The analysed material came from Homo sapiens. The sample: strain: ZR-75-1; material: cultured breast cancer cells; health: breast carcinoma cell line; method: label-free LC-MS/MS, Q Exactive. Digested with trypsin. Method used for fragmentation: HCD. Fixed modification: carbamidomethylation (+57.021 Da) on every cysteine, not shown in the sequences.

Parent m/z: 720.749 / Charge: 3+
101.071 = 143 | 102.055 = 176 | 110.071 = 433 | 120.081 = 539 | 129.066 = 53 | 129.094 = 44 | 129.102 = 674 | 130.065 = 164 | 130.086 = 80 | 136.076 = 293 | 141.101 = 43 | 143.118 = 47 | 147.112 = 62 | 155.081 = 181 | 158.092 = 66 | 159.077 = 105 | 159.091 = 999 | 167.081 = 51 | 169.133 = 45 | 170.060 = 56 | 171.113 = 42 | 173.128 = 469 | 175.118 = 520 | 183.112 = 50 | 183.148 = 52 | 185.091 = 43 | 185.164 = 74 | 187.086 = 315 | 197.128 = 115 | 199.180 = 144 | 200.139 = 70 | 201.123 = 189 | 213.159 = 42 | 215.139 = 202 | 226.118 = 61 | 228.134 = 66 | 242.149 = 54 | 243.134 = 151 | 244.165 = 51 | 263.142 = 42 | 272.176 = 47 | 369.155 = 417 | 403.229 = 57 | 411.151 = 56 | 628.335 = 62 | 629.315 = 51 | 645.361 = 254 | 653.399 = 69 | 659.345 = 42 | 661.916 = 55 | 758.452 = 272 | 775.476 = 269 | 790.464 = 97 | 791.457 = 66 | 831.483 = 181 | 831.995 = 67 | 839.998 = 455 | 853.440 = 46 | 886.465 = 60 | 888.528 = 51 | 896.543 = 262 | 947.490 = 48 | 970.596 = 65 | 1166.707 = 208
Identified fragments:
immonium Q 101.071
immonium E 102.055
a2 155.081
y1-NH3 158.092
immonium W 159.091
internal PV-CO 169.133
y1 175.118
internal VL-CO 185.164
internal PV 197.128
internal NI-CO 200.139
internal VL 213.159
internal LE-CO 215.139
internal NI 228.134
internal LE 243.134
b3 369.155
y3 403.229
y5-NH3 628.335
y5 645.361
y11-NH3++ 653.399
y11++ 661.916
y6 758.452
y13++ 775.476
y14-NH3++ 831.483
y14++ 839.998
y15++ 896.543
y8 970.596
y10 1166.707
Assignment: [Gln->pyro-Glu]-QAWLENIRPVLVINKIDR, probability 99%
Mods: cyclisation to pyroglutamate on the N-terminus | Elemental formula: C99H162N28O26 | Protein: Elongation factor-like GTPase 1 (EFL1, Q7Z2Z2) | Location: 133-150 | Species: Homo sapiens | Neutral mass: 2159.225 Da | Stretches of unproven order: Q1-W3, N6-I7, P9-V10, L11-V12, N14-K15, I16-D17